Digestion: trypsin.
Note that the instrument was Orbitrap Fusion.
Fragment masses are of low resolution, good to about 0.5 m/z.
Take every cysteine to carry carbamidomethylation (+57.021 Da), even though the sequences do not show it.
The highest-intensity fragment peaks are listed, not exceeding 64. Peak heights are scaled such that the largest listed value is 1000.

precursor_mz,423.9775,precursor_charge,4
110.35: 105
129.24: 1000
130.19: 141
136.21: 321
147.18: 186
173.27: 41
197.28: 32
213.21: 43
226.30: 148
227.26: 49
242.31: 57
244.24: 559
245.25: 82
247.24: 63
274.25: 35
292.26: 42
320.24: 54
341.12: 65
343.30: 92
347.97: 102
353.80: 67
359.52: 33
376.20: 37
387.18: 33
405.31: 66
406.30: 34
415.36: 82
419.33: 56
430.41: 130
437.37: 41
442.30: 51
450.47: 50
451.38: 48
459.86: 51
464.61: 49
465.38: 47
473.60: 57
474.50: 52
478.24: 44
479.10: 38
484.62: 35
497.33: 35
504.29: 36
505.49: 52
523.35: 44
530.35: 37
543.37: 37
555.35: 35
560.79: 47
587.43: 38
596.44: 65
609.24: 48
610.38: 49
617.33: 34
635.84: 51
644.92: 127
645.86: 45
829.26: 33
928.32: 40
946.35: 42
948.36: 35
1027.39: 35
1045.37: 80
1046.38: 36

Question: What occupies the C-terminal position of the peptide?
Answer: K = lysine.

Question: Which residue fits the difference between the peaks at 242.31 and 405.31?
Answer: Measured gap 163.00 versus residue mass 163.06: a match to tyrosine (Y).

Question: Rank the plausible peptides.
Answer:
1. IKYPDQHMHTVVPK, 99%

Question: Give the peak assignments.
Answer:
129.24	y1-H2O
136.21	immonium Y
147.18	y1
226.30	y2-H2O
242.31	b2
244.24	y2
343.30	y3
405.31	b3
430.41	y11 3+
543.37	y5
596.44	y10 2+
644.92	y11 2+